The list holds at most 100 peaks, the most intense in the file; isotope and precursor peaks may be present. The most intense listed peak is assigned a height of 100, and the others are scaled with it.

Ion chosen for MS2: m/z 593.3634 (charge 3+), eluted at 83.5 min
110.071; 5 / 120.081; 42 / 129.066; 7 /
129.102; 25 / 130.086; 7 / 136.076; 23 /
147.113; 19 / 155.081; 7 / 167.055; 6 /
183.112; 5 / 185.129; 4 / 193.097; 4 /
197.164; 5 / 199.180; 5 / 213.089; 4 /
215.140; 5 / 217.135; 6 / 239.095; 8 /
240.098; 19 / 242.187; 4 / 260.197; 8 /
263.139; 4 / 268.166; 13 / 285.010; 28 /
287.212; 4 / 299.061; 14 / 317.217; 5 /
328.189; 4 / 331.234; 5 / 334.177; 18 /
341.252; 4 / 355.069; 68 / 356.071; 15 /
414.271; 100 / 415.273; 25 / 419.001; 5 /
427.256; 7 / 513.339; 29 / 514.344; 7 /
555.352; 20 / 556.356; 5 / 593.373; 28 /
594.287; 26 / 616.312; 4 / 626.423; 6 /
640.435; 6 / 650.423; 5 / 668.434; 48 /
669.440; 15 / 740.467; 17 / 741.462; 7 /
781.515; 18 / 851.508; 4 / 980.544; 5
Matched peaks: 147.113 y1 | 260.197 y2 | 317.217 y3 | 414.271 y4 | 513.339 y5 | 626.423 y6 | 740.467 y7 | 242.187 b2 | 341.252 b3 | 555.352 b5 | 668.434 b6 | 781.515 b7 | 129.102 y1-H2O | 130.086 y1-NH3 | 980.544 y9-NH3 | 650.423 b6-H2O | 640.435 a6 | 155.081 int. PG | 268.166 int. PGI | 328.189 int. IVD | 427.256 int. IVDV | 415.273 y4 13C | 514.344 y5 13C | 556.356 b5 13C | 669.440 b6 13C
Likeliest peptide: KIVDVLIEQNIVPGIK, probability 0.50; or KIVDVLLEQNIVPGIK, probability 0.50
The sequence fits with Ile and with Leu.
Measured neutral mass: 1777.068 Da

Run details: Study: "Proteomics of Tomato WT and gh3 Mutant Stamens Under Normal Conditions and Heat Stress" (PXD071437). Taxonomy: Solanum lycopersicum. Recorded for this sample: strain: Micro-Tom; material: stamens from 10 mm floral buds. Digestion: trypsin. Instrument used: Q Exactive.